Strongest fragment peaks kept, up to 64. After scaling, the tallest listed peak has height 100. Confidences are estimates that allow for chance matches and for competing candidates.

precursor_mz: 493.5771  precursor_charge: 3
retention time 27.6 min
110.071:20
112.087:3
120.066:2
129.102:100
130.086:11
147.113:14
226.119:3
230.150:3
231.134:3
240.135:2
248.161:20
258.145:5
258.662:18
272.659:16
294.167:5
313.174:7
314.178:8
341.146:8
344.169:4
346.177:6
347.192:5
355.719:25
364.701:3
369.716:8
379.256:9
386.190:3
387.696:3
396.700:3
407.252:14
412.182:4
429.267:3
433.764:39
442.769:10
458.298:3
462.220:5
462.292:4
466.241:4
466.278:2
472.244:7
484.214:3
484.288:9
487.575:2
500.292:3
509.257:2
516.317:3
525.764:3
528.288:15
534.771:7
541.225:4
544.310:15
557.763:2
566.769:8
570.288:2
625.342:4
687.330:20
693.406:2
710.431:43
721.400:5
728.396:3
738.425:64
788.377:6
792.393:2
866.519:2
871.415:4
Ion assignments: {"129.10": "y1-18", "687.33": "y6", "110.07": "Imm-H", "272.66": "b4^2", "544.31": "b4", "407.25": "b3", "147.11": "y1", "130.09": "y1-17", "379.26": "a3", "566.77": "b9^2", "341.15": "internal-PQD", "472.24": "prec-64^3", "346.18": "b5^2", "788.38": "y7", "294.17": "b2", "347.19": "y3", "258.15": "y2-18", "462.22": "y4", "344.17": "y6^2", "412.18": "internal-PQDA", "871.42": "y8-64", "541.23": "internal-PQDAE", "396.70": "b6^2", "728.40": "b6-64", "387.70": "b6-18^2", "112.09": "Imm-R-17", "516.32": "a4", "557.76": "b9-18^2", "509.26": "b8^2", "792.39": "b6", "487.58": "prec-18^3"}
Best match: RHIHM(ox)TPQDAEK
Reliability: 0.99
Chemical formula: C61H99N21O20S | Theoretical neutral mass: 1477.7096 Da | Error: -0.1 ppm | Intensity explained: 49% | Cleavages seen: 8 of 11 | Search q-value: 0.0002 | Measured neutral mass: 1477.709 Da | Termini: one end was not made by the enzyme

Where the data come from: Peptides were generated by digestion with trypsin. The peptide ions were fragmented by HCD; the mass spectrometer was Orbitrap Exploris 480.